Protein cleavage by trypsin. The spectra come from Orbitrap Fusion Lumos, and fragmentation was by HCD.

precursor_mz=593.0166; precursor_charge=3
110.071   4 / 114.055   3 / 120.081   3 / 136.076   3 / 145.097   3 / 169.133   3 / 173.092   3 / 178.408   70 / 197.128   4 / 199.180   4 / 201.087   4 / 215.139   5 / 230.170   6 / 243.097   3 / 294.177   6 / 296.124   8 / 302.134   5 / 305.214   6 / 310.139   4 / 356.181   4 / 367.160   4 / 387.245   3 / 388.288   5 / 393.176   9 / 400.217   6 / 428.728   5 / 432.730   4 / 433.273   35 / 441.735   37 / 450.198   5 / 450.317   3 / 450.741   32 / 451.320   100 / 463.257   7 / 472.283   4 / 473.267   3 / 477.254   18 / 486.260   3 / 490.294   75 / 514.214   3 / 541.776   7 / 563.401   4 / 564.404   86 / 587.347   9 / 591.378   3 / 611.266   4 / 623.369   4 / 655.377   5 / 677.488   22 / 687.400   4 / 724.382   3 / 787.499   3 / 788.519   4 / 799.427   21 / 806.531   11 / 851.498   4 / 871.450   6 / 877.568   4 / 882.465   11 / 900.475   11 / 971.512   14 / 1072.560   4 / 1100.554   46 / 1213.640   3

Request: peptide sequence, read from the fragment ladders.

The neutral mass of the precursor (m/z 593.0166, 3+) is 1776.028 Da.

The y ladder begins at 19.018 (water plus a proton) and is read from the C-terminus:
y1 451.320: +432.302 = K(+304.21)
y2 564.404: +113.084 = L/I
y3 677.488: +113.084 = L/I
y4 806.531: +129.043 = E
y5 877.568: +71.037 = A
Subtracting the last y ion from MH+: 899.47 = residues left unassigned

b ladder as read from the N-terminus, with a proton (1.007) as the base:
b1 433.273: +432.266 = Q with the terminal +304.21
b2 490.294: +57.021 = G
b3 587.347: +97.053 = P
b5 799.427: +212.080 = perhaps D + P (order unknown)
b6 900.475: +101.048 = T
b7 971.512: +71.037 = A
b8 1100.554: +129.042 = E
b9 1213.640: +113.086 = L/I
Going from the last b ion to the whole peptide (MH+ minus water): 545.38 = perhaps K(+304.21) + L/I (order unknown)

The steps fix [+304.2071]-QGP[212.080]TAELLK[+304.2071], where a mass stands for residues that they leave open. Leu and Ile weigh the same, so both are written L.

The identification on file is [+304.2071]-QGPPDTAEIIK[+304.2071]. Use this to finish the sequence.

Gap 212.080 -> PD (212.080)
The whole peptide comes to 1776.028 Da, against 1776.028 measured.

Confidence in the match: 0.99
Ions assigned:
145.097  internal TA-CO
173.092  internal TA
201.087  internal AE
302.134  internal TAE
305.214  whole tag
310.139  internal PPD
367.160  internal GPPD
433.273  b1
451.320  y1
472.283  b2-H2O
473.267  b2-NH3
490.294  b2
514.214  internal PDTAE
564.404  y2
587.347  b3
611.266  internal PPDTAE
677.488  y3
788.519  y4-H2O
799.427  b5
806.531  y4
877.568  y5
882.465  b6-H2O
900.475  b6
971.512  b7
1072.560  a8
1100.554  b8
1213.640  b9